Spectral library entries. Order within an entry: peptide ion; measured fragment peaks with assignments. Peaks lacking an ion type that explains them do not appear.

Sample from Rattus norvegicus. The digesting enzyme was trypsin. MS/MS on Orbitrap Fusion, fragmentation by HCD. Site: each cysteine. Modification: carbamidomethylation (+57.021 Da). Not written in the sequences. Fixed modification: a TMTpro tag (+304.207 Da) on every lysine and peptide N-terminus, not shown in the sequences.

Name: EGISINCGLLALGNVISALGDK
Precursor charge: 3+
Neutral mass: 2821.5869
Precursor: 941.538
|mz|Intensity|ion|
|---|---|---|
|271.140|11|internal-GNV|
|305.214|26|tag ion|
|332.101|11|internal-NCG|
|434.257|11|b1|
|451.320|100|y1|
|566.346|24|y2|
|576.368|15|a3|
|604.362|56|b3|
|623.368|95|y3|
|673.385|14|b4-H2O|
|691.395|49|b4|
|736.453|30|y4|
|786.470|10|b5-H2O|
|804.479|29|b5|
|807.488|23|y5|
|894.520|36|y6|
|918.521|11|b6|
|1007.602|32|y7|
|1135.574|38|b8|
|1248.653|19|b9|
|1361.741|10|b10|
|1362.739|14|b10+i|
Estimated confidence: confident

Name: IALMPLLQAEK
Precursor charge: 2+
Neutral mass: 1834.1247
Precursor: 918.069
|mz|Intensity|ion|
|---|---|---|
|183.149|7|internal-PL-CO|
|211.144|9|internal-PL|
|242.150|2|internal-LQ|
|305.214|36|tag ion|
|324.228|8|internal-PLL|
|342.185|4|internal-LMP|
|390.304|38|a1|
|418.298|76|b1|
|451.320|40|y1|
|452.287|7|internal-PLLQ|
|461.341|3|a2|
|489.335|78|b2|
|523.324|5|internal-PLLQA|
|551.843|2|y7²⁺|
|562.352|3|y2-H2O|
|574.425|12|a3|
|580.362|23|y2|
|602.420|100|b3|
|651.400|34|y3|
|652.366|4|internal-PLLQAE|
|705.465|11|a4|
|733.460|70|b4|
|761.447|4|y4-H2O|
|762.432|7|y4-NH3|
|779.458|19|y4|
|830.513|3|b5|
|892.542|16|y5|
|915.602|3|a6|
|943.597|12|b6|
|1005.626|2|y6|
|1056.681|8|b7|
|1084.670|2|y7-H2O|
|1085.655|2|y7-NH3|
|1102.679|45|y7|
|1184.739|4|b8|
|1233.719|9|y8|
|1255.777|2|b9|
|1346.805|3|y9|
|1384.821|2|b10|
|1417.840|5|y10|
Estimated confidence: confident

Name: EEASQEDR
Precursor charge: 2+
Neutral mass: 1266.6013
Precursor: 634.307
|mz|Intensity|ion|
|---|---|---|
|157.108|4|y1-H2O|
|158.092|17|y1-NH3|
|175.119|100|y1|
|198.087|2|internal-SQ-H2O|
|216.098|6|internal-SQ|
|230.113|2|internal-QE-CO|
|258.108|2|internal-QE|
|273.119|11|y2-NH3|
|290.146|43|y2|
|305.214|4|tag ion|
|345.140|2|internal-SQE|
|402.162|4|y3-NH3|
|406.262|4|a1|
|419.188|5|y3|
|434.257|15|b1|
|460.167|3|internal-SQED|
|530.220|3|y4-NH3|
|535.304|3|a2|
|547.247|4|y4|
|563.300|21|b2|
|606.342|3|a3|
|687.305|2|y6-H2O|
|693.374|3|a4|
|703.357|5|b4-H2O|
|705.316|24|y6|
|721.368|7|b4|
|816.347|4|y7-H2O|
|831.415|3|b5-H2O|
|834.359|17|y7|
|849.427|6|b5|
|978.471|4|b6|
Estimated confidence: confident

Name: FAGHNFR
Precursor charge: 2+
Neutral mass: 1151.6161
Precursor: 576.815
|mz|Intensity|ion|
|---|---|---|
|120.081|22|immonium F|
|158.092|30|y1-NH3|
|175.119|78|y1|
|266.125|23|internal-AGH|
|305.214|30|tag ion|
|309.130|29|internal-GHN|
|322.187|29|y2|
|359.203|36|b4²⁺|
|380.167|38|internal-AGHN|
|399.178|13|internal-HNF|
|416.225|34|b5²⁺|
|419.203|46|y3-NH3|
|424.288|26|a1|
|436.230|19|y3|
|452.283|48|b1|
|456.199|15|internal-GHNF|
|523.320|29|b2|
|556.263|19|y4-NH3|
|573.289|15|y4|
|580.341|100|b3|
|613.284|12|y5-NH3|
|630.310|14|y5|
|689.406|16|a4|
|701.347|29|y6|
|717.400|14|b4|
Estimated confidence: confident